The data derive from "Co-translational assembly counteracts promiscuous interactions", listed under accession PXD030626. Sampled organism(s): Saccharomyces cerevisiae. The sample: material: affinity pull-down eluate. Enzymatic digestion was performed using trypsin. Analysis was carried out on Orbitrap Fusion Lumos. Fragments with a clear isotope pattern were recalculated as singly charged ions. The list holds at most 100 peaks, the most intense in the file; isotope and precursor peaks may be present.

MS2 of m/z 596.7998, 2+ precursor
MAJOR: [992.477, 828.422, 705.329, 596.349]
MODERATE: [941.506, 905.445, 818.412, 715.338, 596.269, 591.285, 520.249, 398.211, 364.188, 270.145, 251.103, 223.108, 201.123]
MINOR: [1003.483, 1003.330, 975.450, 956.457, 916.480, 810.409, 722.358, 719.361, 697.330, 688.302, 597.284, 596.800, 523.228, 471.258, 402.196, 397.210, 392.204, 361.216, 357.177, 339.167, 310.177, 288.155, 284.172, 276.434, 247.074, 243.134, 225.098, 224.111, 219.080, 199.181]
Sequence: SISSLNAGNSSR
Conf.: confident
Alternatives: none found
Modified residues: none
Molecular formula: C46H81N17O20
Calculated mass: 1191.5844 Da
Precursor error: +0.6 ppm
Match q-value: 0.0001
From protein: Serine/threonine-protein kinase KIC1 (KIC1, P38692)
Location: 509-520
Measured neutral mass: 1191.585 Da
Order not shown by the fragments: S1-I2, G8-R12
Marked peaks:
y10+: 992.48
y7+: 705.33
y5+: 520.25
y9+: 905.45
b2+: 201.12
y6+: 591.29
y8+: 818.41
b3-H2O+: 270.15
b4-H2O+: 357.18
b3+: 288.16
p++: 596.80
y7-NH3+: 688.30
y10-NH3+: 975.45
int(SSLN): 402.20